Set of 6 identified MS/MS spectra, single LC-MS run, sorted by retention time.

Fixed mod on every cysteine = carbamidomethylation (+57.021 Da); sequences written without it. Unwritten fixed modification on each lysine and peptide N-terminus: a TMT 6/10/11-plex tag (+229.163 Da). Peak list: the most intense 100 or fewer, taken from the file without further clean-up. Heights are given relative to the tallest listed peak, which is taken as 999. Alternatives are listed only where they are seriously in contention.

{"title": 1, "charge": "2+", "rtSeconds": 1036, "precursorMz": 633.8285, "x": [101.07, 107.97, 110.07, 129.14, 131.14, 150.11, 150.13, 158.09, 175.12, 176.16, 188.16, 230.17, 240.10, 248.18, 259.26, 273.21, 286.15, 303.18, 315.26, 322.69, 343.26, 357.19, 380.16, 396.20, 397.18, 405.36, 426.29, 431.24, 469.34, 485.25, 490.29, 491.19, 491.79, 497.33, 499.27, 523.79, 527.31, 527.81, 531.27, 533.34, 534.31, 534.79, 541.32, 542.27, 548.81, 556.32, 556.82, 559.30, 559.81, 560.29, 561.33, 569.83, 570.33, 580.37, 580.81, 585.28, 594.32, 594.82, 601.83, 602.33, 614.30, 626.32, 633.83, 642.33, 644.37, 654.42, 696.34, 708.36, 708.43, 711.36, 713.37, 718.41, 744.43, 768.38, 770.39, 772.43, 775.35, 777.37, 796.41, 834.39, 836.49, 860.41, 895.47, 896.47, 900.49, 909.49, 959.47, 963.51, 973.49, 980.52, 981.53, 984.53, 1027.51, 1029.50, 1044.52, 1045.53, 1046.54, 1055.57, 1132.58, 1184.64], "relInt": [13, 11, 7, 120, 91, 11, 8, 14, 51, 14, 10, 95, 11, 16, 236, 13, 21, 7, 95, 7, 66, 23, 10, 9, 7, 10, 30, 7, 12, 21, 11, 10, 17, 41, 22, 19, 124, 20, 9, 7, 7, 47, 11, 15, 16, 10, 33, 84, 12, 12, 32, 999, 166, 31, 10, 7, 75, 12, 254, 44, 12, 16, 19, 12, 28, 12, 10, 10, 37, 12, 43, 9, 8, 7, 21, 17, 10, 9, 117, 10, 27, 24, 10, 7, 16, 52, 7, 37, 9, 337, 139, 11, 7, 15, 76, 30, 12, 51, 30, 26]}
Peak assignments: 101.07 immonium Q, 129.14 reporter ion, 131.14 reporter ion, 158.09 y1-NH3+, 175.12 y1+, 230.17 cleaved tag, 286.15 y2-NH3+, 303.18 y2+, 315.26 a1+, 343.26 b1+, 426.29 b2-CH4SO+, 431.24 y3+, 490.29 b2+, 497.33 b3-CH4SO+, 533.34 a3+, 542.27 y4-NH3+, 559.30 y4+, 561.33 b3+, 601.83 p-CH4SO++, 602.33 p-CH4SO++ 13C, 633.83 p++, 642.33 y5-CH4SO+, 644.37 b4-CH4SO+, 708.36 b4+, 713.37 y6-CH4SO+, 772.43 b5-CH4SO+, 777.37 y6+, 860.41 y7-CH4SO+, 900.49 b6-CH4SO+
Plausible peptides:
1. LM(ox)AM(ox)QQQR (confidence 90%)
Calculated monoisotopic mass: 1265.6423 Da
Error: +0.1 ppm
Bonds covered: 7 of 7

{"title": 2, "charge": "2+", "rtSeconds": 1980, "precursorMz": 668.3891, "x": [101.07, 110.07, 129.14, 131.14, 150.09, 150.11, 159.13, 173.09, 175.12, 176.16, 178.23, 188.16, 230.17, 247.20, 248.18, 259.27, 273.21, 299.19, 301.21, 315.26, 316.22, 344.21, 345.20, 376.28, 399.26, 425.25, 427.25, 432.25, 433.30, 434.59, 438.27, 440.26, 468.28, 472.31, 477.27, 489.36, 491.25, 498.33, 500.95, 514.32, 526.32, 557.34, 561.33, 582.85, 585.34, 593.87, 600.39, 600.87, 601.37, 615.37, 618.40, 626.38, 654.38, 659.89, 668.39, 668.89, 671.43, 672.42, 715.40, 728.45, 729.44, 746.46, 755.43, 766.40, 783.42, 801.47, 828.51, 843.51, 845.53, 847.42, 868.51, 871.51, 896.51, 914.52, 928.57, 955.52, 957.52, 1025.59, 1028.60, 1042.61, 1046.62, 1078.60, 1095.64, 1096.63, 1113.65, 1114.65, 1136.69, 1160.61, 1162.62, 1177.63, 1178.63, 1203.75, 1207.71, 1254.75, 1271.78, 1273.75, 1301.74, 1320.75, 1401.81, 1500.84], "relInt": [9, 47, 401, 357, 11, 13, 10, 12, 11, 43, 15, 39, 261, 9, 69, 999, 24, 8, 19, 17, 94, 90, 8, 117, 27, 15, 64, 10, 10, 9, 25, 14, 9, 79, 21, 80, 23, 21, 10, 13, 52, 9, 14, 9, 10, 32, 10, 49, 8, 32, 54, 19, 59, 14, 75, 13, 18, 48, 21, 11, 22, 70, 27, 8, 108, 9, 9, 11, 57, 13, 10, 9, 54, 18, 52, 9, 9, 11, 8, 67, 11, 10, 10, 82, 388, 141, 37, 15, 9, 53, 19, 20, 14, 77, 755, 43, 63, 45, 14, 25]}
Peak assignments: 101.07 immonium Q, 129.14 reporter ion, 131.14 reporter ion, 230.17 cleaved tag, 316.22 a1+, 344.21 b1+, 376.28 y1+, 427.25 b2-CH4SO+, 489.36 y2+, 491.25 b2+, 526.32 b3-CH4SO+, 600.39 y3-H2O+, 618.40 y3+, 654.38 b4-CH4SO+, 668.39 p++, 668.89 p++ 13C, 728.45 y4-H2O+, 729.44 y4-NH3+, 746.46 y4+, 783.42 b5-CH4SO+, 828.51 y5-NH3+, 845.53 y5+, 847.42 b5+, 896.51 b6-CH4SO+, 928.57 y6-CH4SO+
Plausible peptides:
1. NM(ox)VQELK (confidence 90%)
Calculated monoisotopic mass: 1334.7634 Da
Error: +0.2 ppm
Bonds covered: 6 of 6

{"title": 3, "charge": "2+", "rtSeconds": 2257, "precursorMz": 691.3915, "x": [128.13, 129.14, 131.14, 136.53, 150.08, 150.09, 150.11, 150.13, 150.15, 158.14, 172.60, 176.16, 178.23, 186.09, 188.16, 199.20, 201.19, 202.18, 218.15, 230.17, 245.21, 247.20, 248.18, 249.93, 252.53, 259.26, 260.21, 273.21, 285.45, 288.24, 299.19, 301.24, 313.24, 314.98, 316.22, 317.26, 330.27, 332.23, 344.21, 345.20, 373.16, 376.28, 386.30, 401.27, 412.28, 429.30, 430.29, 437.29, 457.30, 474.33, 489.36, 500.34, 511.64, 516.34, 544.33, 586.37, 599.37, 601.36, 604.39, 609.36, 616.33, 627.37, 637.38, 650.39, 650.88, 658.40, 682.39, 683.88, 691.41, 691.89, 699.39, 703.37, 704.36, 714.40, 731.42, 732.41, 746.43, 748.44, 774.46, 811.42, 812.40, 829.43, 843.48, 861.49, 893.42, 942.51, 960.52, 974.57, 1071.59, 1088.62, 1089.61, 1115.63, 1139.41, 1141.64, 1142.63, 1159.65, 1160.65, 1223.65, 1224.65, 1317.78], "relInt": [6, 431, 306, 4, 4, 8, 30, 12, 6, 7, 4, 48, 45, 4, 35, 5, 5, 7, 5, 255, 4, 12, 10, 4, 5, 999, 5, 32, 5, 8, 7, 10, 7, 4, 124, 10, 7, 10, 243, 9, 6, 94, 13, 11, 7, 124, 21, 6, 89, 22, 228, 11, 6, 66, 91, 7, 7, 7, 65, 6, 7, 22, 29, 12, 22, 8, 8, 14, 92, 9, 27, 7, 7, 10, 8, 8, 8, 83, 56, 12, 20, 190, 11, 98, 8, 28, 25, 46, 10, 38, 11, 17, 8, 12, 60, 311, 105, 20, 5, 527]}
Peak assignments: 128.13 reporter ion, 129.14 reporter ion, 131.14 reporter ion, 230.17 cleaved tag, 316.22 a1+, 344.21 b1+, 376.28 y1+, 429.30 a2+, 457.30 b2+, 489.36 y2+, 516.34 a3+, 544.33 b3+, 586.37 y3-H2O+, 604.39 y3+, 627.37 b4-CH4SO+, 682.39 p-H2O++, 714.40 b5-CH4SO+, 774.46 y5-CH4SO+, 829.43 b6-CH4SO+, 861.49 y6-CH4SO+, 893.42 b6+, 942.51 b7-CH4SO+, 974.57 y7-CH4SO+
Plausible peptides:
1. NISM(ox)SDLK (confidence 99%)
Calculated monoisotopic mass: 1380.7688 Da
Error: -0.3 ppm
Bonds covered: 6 of 7

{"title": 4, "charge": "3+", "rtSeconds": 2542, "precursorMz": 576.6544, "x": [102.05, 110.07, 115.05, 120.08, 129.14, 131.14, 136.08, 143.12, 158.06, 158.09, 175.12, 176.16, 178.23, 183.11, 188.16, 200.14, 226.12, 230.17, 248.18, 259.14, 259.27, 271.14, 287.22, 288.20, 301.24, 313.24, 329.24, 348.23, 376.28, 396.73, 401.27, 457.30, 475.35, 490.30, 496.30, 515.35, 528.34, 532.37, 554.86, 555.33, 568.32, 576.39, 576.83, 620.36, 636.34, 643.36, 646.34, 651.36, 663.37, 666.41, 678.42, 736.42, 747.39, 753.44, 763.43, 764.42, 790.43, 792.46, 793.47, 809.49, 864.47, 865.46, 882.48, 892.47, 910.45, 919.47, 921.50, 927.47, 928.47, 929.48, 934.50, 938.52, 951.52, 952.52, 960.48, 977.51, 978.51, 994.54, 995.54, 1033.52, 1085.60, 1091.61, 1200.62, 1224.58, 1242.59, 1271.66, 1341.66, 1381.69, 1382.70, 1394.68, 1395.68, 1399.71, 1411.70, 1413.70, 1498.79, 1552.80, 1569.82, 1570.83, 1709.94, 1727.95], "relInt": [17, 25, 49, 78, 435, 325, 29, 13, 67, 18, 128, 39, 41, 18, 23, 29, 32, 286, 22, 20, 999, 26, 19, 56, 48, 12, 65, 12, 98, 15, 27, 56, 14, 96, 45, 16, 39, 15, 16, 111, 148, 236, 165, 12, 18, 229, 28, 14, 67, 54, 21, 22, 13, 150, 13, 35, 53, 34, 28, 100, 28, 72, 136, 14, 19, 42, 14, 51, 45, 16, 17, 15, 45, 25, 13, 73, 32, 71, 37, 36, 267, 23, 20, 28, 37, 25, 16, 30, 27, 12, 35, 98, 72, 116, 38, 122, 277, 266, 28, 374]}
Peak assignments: 102.05 immonium E, 120.08 immonium F, 129.14 reporter ion, 131.14 reporter ion, 136.08 immonium Y, 158.09 y1-NH3+, 175.12 y1+, 230.17 cleaved tag, 301.24 a1+, 329.24 b1+, 348.23 y3++, 396.73 y4-NH3++, 457.30 b2+, 515.35 y2-NH3+, 528.34 b3+, 636.34 y8++, 643.36 b4+, 678.42 y3-NH3+, 764.42 int ENYK, 790.43 b5+, 792.46 y4-NH3+, 809.49 y4+, 919.47 b6+, 921.50 y5-NH3+, 938.52 y5+, 1033.52 b7+, 1085.60 y6+, 1200.62 y7+, 1271.66 y8+, 1399.71 y9+, 1727.95 p+
Plausible peptides:
1. VQADFENYKR (confidence 99%)
Calculated monoisotopic mass: 1726.9408 Da
Error: +0.3 ppm
Bonds covered: 8 of 9

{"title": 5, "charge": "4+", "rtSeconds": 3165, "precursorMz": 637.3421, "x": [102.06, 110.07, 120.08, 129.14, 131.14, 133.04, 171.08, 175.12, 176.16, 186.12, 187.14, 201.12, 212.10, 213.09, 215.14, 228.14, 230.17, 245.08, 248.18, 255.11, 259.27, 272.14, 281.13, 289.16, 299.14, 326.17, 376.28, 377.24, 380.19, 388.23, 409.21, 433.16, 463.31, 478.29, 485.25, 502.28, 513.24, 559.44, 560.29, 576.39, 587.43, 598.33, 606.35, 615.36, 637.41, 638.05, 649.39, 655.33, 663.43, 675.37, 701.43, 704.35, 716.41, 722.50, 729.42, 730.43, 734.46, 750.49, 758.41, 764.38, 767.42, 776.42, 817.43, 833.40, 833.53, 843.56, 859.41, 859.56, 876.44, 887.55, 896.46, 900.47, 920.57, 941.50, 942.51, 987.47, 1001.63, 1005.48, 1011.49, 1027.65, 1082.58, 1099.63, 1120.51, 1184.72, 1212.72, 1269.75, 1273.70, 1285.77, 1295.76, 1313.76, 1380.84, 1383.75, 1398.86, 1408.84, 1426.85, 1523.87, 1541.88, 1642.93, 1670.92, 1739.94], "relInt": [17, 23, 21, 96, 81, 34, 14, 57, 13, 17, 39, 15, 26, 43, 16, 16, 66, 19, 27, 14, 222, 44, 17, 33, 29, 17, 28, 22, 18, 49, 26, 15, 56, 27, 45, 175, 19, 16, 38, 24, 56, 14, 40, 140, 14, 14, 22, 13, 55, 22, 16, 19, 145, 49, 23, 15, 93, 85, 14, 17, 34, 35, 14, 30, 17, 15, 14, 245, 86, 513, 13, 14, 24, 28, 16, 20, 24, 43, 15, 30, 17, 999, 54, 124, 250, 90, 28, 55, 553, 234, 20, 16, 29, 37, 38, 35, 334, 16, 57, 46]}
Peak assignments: 102.06 immonium E, 110.07 immonium H, 129.14 reporter ion, 131.14 reporter ion, 133.04 immonium C(cam), 175.12 y1+, 187.14 int LT-CO, 213.09 int PD, 215.14 int LT, 228.14 int LN, 230.17 cleaved tag, 245.08 int DE, 272.14 y2-NH3+, 289.16 y2+, 326.17 int PDL, 388.23 y3+, 485.25 y4-NH3+, 502.28 y4+, 559.44 a1+, 587.43 b1+, 598.33 y5-NH3+, 615.36 y5+, 655.33 int PDLTID, 716.41 y6+, 722.50 a2+, 750.49 b2+, 859.41 y7-NH3+, 859.56 a3+, 876.44 y7+, 887.55 b3+, 987.47 y8-H2O+, 1005.48 y8+, 1099.63 b5+, 1120.51 y9+, 1184.72 a6+, 1212.72 b6+, 1285.77 a7+, 1295.76 b7-H2O+, 1313.76 b7+, 1398.86 a8+, 1408.84 b8-H2O+, 1426.85 b8+, 1523.87 b9-H2O+, 1541.88 b9+, 1642.93 a10+, 1670.92 b10+
Plausible peptides:
1. KYHPDLTIDECTLNVNR (confidence 99%)
Calculated monoisotopic mass: 2545.3365 Da
Error: +1.1 ppm
Bonds covered: 15 of 16

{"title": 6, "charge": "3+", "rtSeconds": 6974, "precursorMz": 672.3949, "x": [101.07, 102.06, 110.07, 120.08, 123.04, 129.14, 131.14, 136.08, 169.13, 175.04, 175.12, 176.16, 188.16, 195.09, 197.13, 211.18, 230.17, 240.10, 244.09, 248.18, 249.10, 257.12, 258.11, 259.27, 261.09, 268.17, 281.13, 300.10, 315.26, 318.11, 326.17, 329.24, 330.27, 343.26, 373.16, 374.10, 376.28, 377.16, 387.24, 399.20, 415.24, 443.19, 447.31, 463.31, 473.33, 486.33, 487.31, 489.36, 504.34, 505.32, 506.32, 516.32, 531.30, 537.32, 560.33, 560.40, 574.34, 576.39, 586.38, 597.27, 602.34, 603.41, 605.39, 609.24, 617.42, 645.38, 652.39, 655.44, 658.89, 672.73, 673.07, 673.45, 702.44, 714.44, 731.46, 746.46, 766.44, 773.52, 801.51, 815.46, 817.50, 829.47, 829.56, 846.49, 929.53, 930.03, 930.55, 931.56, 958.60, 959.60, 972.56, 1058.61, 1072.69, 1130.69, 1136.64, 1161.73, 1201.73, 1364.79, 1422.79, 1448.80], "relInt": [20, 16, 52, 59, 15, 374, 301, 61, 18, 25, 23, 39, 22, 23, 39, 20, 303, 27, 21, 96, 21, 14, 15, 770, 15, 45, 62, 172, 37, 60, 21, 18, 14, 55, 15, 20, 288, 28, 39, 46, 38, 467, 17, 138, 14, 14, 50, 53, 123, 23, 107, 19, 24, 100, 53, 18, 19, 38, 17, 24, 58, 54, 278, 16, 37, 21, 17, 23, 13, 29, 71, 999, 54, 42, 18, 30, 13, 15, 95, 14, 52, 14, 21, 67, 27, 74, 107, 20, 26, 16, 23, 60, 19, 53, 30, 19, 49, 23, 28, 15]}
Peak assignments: 102.06 immonium E, 120.08 immonium F, 129.14 reporter ion, 131.14 reporter ion, 136.08 immonium Y, 230.17 cleaved tag, 315.26 a1+, 343.26 b1+, 376.28 y1+, 487.31 y2-H2O+, 505.32 y2+, 652.39 y3+, 815.46 y4+, 829.56 b3+, 958.60 b4+, 959.60 b4+ 13C
Plausible peptides:
1. IKEELEYFEK (confidence 90%)
Calculated monoisotopic mass: 2014.1595 Da
Error: +1.7 ppm
Bonds covered: 7 of 9

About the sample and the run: Material from Bacillus subtilis PY79 was analysed. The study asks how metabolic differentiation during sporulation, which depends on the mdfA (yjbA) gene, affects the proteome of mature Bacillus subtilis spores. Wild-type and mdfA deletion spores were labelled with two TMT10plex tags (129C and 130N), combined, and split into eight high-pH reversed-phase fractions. Sample details: strain: PY79; material: mature spores; extract: high pH reversed-phase peptide fraction; fraction: 4. Proteins were subjected to digestion with trypsin. Instrument: Orbitrap Fusion.